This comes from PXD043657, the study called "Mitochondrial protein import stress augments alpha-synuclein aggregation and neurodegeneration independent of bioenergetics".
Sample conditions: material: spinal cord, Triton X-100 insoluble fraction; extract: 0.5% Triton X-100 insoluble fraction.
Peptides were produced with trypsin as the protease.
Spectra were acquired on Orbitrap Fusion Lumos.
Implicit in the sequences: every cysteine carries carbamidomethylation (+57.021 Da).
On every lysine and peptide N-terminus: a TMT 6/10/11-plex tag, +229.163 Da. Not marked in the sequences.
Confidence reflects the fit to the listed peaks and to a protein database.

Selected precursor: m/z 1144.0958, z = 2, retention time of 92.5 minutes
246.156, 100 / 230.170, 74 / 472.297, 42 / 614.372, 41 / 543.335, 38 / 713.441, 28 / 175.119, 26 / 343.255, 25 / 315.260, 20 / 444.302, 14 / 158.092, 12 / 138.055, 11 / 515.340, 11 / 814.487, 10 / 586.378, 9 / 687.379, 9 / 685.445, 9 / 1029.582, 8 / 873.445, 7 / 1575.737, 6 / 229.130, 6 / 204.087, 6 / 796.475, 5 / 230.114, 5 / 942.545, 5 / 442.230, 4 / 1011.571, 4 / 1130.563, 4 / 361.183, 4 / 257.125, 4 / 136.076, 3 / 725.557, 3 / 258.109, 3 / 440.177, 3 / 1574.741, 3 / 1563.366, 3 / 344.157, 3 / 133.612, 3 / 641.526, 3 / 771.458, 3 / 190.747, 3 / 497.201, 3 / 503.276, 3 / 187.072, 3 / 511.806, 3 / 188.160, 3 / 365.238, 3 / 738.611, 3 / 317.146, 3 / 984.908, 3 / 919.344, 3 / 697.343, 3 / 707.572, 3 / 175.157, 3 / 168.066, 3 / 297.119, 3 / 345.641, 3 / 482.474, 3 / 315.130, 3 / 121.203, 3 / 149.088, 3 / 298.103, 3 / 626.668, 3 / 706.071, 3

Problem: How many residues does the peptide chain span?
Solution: Its length is 20 residues.

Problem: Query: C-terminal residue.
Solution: Arginine (R).

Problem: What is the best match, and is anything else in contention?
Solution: LEAAVTQSEQQGEAALADAR 99%

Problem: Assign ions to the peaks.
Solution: 158.092: y1-NH3; 175.119: y1; 187.072: internal-GE; 229.130: y2-NH3; 230.114: internal-TQ; 230.170: intact tag; 246.156: y2; 257.125: internal-QQ; 258.109: internal-EQ; 297.119: internal-QGE-H2O; 315.130: internal-QGE; 315.260: a1; 317.146: internal-TQS; 343.255: b1; 344.157: y3-NH3; 361.183: y3; 444.302: a2; 472.297: b2; 515.340: a3; 543.335: b3; 586.378: a4; 614.372: b4; 685.445: a5; 687.379: y7; 713.441: b5; 796.475: b6-H2O; 814.487: b6; 873.445: y9; 942.545: b7; 1011.571: b8-H2O; 1029.582: b8; 1574.741: y15; 1575.737: y15 iso1

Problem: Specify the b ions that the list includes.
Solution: b1, b2, b3, b4, b5, b6, b7 and b8.